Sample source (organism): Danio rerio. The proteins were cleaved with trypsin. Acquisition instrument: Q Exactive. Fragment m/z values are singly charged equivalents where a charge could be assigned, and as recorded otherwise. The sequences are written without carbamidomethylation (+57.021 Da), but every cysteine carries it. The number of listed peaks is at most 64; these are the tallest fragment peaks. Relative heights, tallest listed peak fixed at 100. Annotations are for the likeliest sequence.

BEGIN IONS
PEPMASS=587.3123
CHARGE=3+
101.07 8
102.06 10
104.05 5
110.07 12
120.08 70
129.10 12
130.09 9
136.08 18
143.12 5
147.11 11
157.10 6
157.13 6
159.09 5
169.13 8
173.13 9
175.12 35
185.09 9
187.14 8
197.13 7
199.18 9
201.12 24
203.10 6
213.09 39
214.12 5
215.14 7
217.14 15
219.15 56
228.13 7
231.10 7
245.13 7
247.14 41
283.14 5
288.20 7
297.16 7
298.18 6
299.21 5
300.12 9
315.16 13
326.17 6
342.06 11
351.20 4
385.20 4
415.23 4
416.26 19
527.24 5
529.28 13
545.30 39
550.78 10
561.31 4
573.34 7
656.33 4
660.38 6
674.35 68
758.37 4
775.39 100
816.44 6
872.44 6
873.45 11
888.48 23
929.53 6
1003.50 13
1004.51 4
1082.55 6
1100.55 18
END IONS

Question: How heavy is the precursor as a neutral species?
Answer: Taking the proton mass 1.00728 off the m/z and then multiplying by 3 gives 1758.915 Da.

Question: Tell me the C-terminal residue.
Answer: Arginine, symbol R.

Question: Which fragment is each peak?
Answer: 175.12 = y1 +R | 288.20 = y2 +L | 416.26 = y3 +Q | 545.30 = y4 +E | 674.35 = y5 +E | 775.39 = y6 +T | 888.48 = y7 +I | 1003.50 = y8 +D | 1100.55 = y9 +P | 550.78 = y9++ | 247.14 = b2 +VF | 573.34 = b6 | 660.38 = b7 +S | 872.44 = b9 +PD | 656.33 = y5-H2O | 758.37 = y6-NH3 | 1082.55 = y9-H2O | 219.15 = a2 | 129.10 = internal-VG-CO | 157.10 = internal-VG | 173.13 = internal-LS-CO | 185.09 = internal-SP | 187.14 = internal-IT-CO | 197.13 = internal-IT-H2O | 201.12 = internal-LS | 203.10 = internal-TE-CO | 213.09 = internal-PD | 214.12 = internal-VGG | 215.14 = internal-IT | 228.13 = internal-GGL | 231.10 = internal-TE | 300.12 = internal-SPD | 315.16 = internal-GGLS | 326.17 = internal-PDI | 101.07 = immonium Q | 102.06 = immonium E | 120.08 = immonium F

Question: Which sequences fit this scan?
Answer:
  VFVGGLSPDITEEQLR [very high]

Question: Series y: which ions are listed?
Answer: y1, y2, y3, y4, y5, y6, y7, y8 and y9.

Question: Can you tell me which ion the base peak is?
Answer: The m/z 775.39 peak is y6, meaning the last 6 residues (TEEQLR), charge 1+.

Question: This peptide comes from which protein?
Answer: Heterogeneous nuclear ribonucleoprotein D-like isoform X1 (hnrnpdl, A0AC58GJC7), residues 117 to 132.

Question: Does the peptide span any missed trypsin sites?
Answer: Zero missed sites.